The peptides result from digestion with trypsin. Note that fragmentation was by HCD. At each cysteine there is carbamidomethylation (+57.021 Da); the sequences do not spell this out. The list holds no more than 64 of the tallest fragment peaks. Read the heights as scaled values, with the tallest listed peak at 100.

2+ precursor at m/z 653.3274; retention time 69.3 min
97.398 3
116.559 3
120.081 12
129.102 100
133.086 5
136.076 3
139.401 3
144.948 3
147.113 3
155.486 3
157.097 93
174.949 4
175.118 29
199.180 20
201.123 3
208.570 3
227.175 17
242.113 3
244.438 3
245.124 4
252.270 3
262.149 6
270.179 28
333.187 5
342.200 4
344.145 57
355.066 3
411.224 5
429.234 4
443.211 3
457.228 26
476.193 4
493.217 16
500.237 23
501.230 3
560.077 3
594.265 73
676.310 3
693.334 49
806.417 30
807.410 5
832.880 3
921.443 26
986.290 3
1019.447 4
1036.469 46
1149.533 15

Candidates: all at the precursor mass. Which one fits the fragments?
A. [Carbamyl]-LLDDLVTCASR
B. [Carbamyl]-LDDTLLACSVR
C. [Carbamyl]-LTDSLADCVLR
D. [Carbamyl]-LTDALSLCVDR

Which one? A, [Carbamyl]-LLDDLVTCASR. A count of matched b and y ions gives 12 for A, 2 for B, 2 for C and 2 for D.

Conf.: almost certain, 99%
Fragment ions: 129.102 a(1), 157.097 b(1), 175.118 y(1), 201.123 internal VT, 245.124 y(2)-17, 262.149 y(2), 270.179 b(2), 333.187 y(3), 344.145 internal LDD, 429.234 internal DLVT, 443.211 internal DDLV, 457.228 internal LDDL, 476.193 y(4)-17, 493.217 y(4), 500.237 b(4), 594.265 y(5), 676.310 y(6)-17, 693.334 y(6), 806.417 y(7), 921.443 y(8), 1019.447 y(9)-17, 1036.469 y(9)